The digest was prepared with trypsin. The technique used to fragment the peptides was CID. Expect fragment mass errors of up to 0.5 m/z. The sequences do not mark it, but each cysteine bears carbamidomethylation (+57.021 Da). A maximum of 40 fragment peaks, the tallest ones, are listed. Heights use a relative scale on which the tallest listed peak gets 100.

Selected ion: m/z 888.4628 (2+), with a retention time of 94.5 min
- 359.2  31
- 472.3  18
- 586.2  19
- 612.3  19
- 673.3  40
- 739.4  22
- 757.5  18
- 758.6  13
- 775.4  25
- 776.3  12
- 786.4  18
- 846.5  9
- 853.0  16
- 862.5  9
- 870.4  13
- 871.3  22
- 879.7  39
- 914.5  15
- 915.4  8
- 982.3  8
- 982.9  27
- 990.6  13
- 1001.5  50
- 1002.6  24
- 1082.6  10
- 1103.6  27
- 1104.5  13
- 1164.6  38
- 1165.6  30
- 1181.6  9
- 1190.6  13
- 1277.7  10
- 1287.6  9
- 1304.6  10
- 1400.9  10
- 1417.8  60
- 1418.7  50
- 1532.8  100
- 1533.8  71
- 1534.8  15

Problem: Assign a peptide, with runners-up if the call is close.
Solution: AALDQLYSQLSNLDPK - 0.99

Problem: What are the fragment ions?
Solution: y3 359.2, y4 472.3, y5 586.2, b6 612.3, y6 673.3, b7-18 757.5, b7 775.4, b7 M+1 776.3, y7 786.4, y15^2+ 853.0, b8 862.5, prec-18^2+ 879.7, y8 914.5, y8 M+1 915.4, b9 990.6, y9 1001.5, y9 M+1 1002.6, b10 1103.6, b10 M+1 1104.5, y10 1164.6, y10 M+1 1165.6, b11 1190.6, y11 1277.7, b12-17 1287.6, b12 1304.6, b13 1417.8, b13 M+1 1418.7, b14 1532.8, b14 M+1 1533.8

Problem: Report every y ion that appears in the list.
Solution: y3, y4, y5, y6, y7, y8, y9, y10, y11 and y15.

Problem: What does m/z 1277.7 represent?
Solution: The signal at m/z 1277.7 is annotated y11: the last 11 residues (LYSQLSNLDPK), charge 1+.